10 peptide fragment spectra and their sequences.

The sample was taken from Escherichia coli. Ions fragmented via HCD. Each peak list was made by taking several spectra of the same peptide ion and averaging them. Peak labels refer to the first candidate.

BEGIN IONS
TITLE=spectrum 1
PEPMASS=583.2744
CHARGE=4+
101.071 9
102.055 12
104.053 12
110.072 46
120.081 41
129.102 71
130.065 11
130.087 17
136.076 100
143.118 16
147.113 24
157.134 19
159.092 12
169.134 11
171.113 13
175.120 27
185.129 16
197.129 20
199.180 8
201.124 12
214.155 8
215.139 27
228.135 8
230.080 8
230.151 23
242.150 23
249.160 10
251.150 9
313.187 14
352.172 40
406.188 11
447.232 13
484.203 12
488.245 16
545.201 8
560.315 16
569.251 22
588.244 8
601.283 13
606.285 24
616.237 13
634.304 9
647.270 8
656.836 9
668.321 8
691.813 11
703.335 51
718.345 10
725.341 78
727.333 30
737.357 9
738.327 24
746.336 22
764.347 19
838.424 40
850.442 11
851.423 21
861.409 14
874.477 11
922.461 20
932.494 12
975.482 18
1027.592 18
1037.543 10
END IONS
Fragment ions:
175.120 y1 +R
406.188 y3 +AC(cam)
569.251 y4 +Y
668.321 y5 +V
725.341 y6 +G
838.424 y7 +L
975.482 y8 +H
488.245 y8^2
634.304 y10^2 +YE
691.813 y11^2 +D
727.333 y12^2 +A
601.283 b5
764.347 b6 +Y
484.203 b4-H2O
746.336 b6-H2O
738.327 b12-NH3^2
102.055 a1
143.118 int(LG-CO)
157.134 int(IA-CO)
171.113 int(LG)
185.129 int(IA)
251.150 int(HL)
545.201 int(DYEH)
110.072 imm H
136.076 imm Y
Peptide: EDKEVYIADYEHLGVYAC(cam)R, probability 99%

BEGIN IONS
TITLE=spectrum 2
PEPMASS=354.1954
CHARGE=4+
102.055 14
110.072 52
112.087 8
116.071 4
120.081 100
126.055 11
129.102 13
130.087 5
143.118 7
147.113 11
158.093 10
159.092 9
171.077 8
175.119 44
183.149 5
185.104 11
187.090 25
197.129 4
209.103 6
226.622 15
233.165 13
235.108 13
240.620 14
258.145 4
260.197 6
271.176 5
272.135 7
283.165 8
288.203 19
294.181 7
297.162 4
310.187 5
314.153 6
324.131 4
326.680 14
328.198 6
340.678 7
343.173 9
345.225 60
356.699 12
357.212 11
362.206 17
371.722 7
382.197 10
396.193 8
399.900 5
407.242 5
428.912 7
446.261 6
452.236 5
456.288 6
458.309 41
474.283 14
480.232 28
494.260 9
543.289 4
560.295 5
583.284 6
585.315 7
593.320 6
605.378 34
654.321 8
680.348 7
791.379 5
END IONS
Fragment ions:
175.119 y1 +R
288.203 y2 +L
345.225 y3 +G
458.309 y4 +I
605.378 y5 +F
371.722 y6^2 +H
407.242 y7^2 +A
362.206 y9^3 +RD
399.900 y10^3 +I
428.912 y11^3 +S
158.093 y1-NH3
271.176 y2-NH3
328.198 y3-NH3
583.284 b5-H2O
654.321 b6-H2O
791.379 b7-H2O
396.193 b7-H2O^2
102.055 a1
209.103 int(AH)
272.135 int(RD)
324.131 int(DAH)
343.173 int(RDA)
480.232 int(RDAH)
110.072 imm H
112.087 imm R-NH3
120.081 imm F
Peptide: ESIRDAHFIGLR, probability 99%

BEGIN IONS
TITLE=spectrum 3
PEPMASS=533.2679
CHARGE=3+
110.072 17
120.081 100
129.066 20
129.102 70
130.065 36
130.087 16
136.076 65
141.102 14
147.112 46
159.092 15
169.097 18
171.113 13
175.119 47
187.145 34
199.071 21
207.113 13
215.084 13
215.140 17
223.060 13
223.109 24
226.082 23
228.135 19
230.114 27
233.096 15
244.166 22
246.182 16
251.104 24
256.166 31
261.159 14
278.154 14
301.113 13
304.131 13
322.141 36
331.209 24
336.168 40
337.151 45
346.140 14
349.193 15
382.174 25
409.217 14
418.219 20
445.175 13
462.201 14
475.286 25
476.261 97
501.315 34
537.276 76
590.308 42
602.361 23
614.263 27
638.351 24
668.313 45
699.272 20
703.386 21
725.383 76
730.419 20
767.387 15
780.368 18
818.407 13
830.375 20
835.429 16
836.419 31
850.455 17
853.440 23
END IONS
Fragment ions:
147.112 y1 +K
246.182 y2 +V
475.286 y4 +TQ
638.351 y5 +Y
725.383 y6 +S
853.440 y7 +Q
301.113 b3 +ENG
129.102 y1-H2O
130.087 y1-NH3
835.429 y7-H2O
836.419 y7-NH3
418.219 y7-H2O^2
226.082 b2-H2O
382.174 b4-H2O
614.263 b6-H2O
136.076 imm Y
Peptide: ENGVMTLQSYTQVK, probability 99%

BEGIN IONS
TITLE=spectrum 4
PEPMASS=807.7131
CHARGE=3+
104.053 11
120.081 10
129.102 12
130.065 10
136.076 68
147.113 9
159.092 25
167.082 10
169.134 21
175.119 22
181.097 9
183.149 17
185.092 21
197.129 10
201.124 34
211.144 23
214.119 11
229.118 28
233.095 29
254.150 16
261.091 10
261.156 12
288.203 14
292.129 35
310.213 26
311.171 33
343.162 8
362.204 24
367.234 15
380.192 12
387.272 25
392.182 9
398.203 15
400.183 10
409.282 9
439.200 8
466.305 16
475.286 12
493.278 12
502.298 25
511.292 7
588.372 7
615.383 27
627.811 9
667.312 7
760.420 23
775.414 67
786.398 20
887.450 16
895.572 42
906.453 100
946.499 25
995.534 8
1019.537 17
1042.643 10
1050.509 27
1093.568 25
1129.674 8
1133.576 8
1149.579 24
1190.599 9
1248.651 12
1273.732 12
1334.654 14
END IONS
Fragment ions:
175.119 y1 +R
288.203 y2 +L
387.272 y3 +V
502.298 y4 +D
615.383 y5 +L
775.414 y6 +C(cam)
906.453 y7 +M
1019.537 y8 +I
1133.576 y9 +N
1190.599 y10 +G
1334.654 y12 +GS
261.091 b2 +EM
439.200 b4-H2O
233.095 a2
104.053 imm M
159.092 imm W
Peptide: EMPVN(deam)SIWEGSGNIMC(cam)LDVLR, probability 99%

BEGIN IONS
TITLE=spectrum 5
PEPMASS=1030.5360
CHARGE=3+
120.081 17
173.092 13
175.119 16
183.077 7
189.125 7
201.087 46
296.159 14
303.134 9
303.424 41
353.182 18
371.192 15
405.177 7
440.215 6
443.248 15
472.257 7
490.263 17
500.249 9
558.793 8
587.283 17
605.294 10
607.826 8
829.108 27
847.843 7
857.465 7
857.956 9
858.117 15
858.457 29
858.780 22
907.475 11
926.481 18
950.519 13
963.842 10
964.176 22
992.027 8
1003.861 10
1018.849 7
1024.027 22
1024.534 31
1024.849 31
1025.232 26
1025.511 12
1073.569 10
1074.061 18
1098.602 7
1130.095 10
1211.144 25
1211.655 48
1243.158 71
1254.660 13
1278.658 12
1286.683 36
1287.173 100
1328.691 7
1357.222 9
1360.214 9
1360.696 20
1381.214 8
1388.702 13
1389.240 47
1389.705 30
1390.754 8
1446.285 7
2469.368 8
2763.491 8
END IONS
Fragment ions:
175.119 y1 +R
443.248 y8^2
607.826 y11^2 +VTE
857.465 y16^2
950.519 y18^2 +SV
1024.027 y19^2 +M(ox)
1073.569 y20^2 +V
1243.158 y23^2 +PEL
1286.683 y24^2 +S
1360.214 y25^2 +F
963.842 y27^3 +LG
201.087 b2 +EA
371.192 b4 +LG
605.294 b6 +FS
992.027 y19-CH4SO^2
1211.144 y23-CH4SO^2
1254.660 y24-CH4SO^2
183.077 b2-H2O
296.159 b3-H2O
353.182 b4-H2O
500.249 b5-H2O
587.283 b6-H2O
173.092 a2
1024.534 precursor-H2O^3
120.081 imm F
857.956 y16^2 13C
964.176 y27^3 13C
1074.061 y20^2 13C
1211.655 y23-CH4SO^2 13C
1287.173 y24^2 13C
1360.696 y25^2 13C
Peptide: EALGFSPELVM(ox)SVTGNKVVTEPLAGTRDR, probability 90%

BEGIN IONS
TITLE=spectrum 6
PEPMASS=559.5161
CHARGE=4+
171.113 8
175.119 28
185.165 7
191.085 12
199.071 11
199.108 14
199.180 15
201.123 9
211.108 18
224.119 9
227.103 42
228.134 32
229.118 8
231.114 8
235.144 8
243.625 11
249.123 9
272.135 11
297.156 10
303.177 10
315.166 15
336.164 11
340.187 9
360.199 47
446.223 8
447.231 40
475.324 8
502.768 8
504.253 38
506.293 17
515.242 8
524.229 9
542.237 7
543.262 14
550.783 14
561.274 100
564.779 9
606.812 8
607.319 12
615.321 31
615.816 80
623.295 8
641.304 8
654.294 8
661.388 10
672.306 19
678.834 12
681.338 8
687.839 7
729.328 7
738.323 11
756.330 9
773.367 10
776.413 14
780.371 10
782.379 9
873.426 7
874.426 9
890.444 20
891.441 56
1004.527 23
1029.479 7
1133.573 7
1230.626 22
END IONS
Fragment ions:
175.119 y1 +R
303.177 y2 +Q
360.199 y3 +G
447.231 y4 +S
224.119 y4^2
504.253 y5 +G
561.274 y6 +G
542.237 b4
641.304 b5 +V
756.330 b6 +D
687.839 b11^2
243.625 y5-H2O^2
543.262 y6-H2O
272.135 y6-H2O^2
672.306 y7-NH3
336.164 y7-H2O^2
729.328 y8-NH3
623.295 b5-H2O
738.323 b6-H2O
1029.479 b8-H2O
515.242 b8-H2O^2
564.779 b9-H2O^2
678.834 b11-H2O^2
249.123 a2
201.123 int(LD-CO)
229.118 int(LD)
Peptide: EFQHVDKYVLDN(deam)GQGGSGQR, probability 99%

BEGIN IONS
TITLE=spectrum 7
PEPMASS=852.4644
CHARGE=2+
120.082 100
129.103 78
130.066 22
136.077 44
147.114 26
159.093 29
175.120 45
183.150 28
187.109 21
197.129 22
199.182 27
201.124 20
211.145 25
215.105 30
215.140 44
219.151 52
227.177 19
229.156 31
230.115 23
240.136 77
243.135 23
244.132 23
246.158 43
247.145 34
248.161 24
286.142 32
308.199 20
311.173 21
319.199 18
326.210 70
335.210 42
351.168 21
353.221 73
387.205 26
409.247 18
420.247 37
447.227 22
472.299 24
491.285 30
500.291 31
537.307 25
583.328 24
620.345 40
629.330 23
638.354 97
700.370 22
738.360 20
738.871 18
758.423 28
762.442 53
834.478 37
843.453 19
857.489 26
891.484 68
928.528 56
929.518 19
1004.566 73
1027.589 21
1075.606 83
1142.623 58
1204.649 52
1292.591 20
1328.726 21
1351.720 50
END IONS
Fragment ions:
147.114 y1 +K
248.161 y2 +T
319.199 y3 +A
420.247 y4 +T
491.285 y5 +A
762.442 y8 +SAL
891.484 y9 +E
1004.566 y10 +L
1075.606 y11 +A
1204.649 y12 +E
1351.720 y13 +F
240.136 b2 +E(pyro)K
353.221 b3 +I
500.291 b4 +F
629.330 b5 +E
700.370 b6 +A
129.103 y1-H2O
335.210 b3-H2O
472.299 a4
244.132 int(ATA)
120.082 imm F
Peptide: E(pyro)KIFEALESALATATK, probability 99%

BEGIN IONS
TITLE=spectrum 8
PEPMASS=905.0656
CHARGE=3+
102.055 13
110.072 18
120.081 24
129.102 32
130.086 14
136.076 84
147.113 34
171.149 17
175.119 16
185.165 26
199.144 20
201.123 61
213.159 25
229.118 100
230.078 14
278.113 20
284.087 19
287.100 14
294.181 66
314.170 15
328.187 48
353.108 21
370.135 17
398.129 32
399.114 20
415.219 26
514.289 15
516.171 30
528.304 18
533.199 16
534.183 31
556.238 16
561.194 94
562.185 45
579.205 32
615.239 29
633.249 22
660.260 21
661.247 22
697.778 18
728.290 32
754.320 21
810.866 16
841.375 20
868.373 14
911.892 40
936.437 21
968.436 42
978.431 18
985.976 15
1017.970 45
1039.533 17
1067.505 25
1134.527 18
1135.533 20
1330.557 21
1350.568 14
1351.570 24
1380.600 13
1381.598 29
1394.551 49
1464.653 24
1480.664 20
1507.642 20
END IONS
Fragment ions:
147.113 y1 +K
294.181 y2 +F
556.238 y4 +M(ox)D
728.290 y6 +GD
841.375 y7 +L
1394.551 y12
697.778 y12^2
1507.642 y13 +L
754.320 y13^2
810.866 y14^2 +I
868.373 y15^2 +D
911.892 y16^2 +S
968.436 y17^2 +L
1017.970 y18^2 +V
1067.505 y19^2 +V
978.431 b9
129.102 y1-H2O
130.086 y1-NH3
660.260 y11-H2O^2
1330.557 y12-CH4SO
936.437 y17-CH4SO^2
985.976 y18-CH4SO^2
284.087 b3-H2O
399.114 b4-H2O
562.185 b5-H2O
661.247 b6-H2O
102.055 a1
171.149 int(VV-CO)
185.165 int(VL-CO)
199.144 int(VV)
201.123 int(LS)
213.159 int(VL)
229.118 int(DI)
415.219 int(VLSD)
110.072 imm H
120.081 imm F
136.076 imm Y
Peptide: EGDN(deam)YVVLSDILGDEDHLGDM(ox)DFK, probability 99%

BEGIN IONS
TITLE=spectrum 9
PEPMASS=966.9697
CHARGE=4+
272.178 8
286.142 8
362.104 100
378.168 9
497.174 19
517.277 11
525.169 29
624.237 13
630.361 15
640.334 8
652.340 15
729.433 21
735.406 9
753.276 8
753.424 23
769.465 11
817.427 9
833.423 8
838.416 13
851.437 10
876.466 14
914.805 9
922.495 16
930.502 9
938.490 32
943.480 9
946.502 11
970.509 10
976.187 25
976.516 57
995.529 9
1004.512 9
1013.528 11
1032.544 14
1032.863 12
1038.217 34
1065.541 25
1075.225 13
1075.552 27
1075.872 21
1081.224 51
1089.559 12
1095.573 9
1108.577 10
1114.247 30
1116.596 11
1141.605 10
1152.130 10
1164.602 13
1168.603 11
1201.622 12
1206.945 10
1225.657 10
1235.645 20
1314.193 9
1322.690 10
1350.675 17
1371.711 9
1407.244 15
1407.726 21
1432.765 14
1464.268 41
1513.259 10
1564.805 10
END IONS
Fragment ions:
652.340 y5
838.416 y7 +AD
1065.541 y9 +NI
1164.602 y10 +V
1235.645 y11 +A
1350.675 y12 +D
1564.805 y14 +TL
851.437 y15^2 +H
1141.605 y20^2
1314.193 y23^2 +TMI
876.466 y23^3
1371.711 y24^2 +D
914.805 y24^3
938.490 y25^3 +A
976.187 y26^3 +L
1038.217 y27^3 +W
1081.224 y28^3 +E
1114.247 y29^3 +V
1168.603 y30^3 +Y
1206.945 y31^3 +D
362.104 b3 +DMD
525.169 b4 +Y
624.237 b5 +V
753.276 b6 +E
497.174 a4
286.142 int(DAV)
378.168 int(DYV)
976.516 y26^3 13C
Peptide: DMDYVEWLADTMIRVPVEHTLDAVNIADRYDAK, probability 99%

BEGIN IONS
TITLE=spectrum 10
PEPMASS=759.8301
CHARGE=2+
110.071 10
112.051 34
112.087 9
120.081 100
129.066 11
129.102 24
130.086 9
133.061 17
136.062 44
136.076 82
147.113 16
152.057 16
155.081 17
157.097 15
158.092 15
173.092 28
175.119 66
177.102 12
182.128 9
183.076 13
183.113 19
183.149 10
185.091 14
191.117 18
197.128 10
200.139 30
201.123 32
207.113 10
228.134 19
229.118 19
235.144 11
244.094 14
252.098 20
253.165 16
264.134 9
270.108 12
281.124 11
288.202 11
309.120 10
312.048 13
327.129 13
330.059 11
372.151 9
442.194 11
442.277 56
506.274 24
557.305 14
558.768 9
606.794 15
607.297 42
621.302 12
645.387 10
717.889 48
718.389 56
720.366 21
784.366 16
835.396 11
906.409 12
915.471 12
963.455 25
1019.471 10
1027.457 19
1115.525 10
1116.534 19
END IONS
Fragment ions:
175.119 y1 +R
288.202 y2 +I
506.274 y4 +AM(ox)
621.302 y5 +N(deam)
784.366 y6 +Y
1027.457 y9 +GAD
158.092 y1-NH3
442.277 y4-CH4SO
557.305 y5-CH4SO
720.366 y6-CH4SO
835.396 y7-CH4SO
963.455 y9-CH4SO
183.076 b2-H2O
270.108 b3-H2O
327.129 b4-H2O
173.092 a2
244.094 int(GAD)
112.087 imm R-NH3
120.081 imm F
136.076 imm Y
Peptide: EASGFGADYN(deam)AM(ox)IR, probability 90%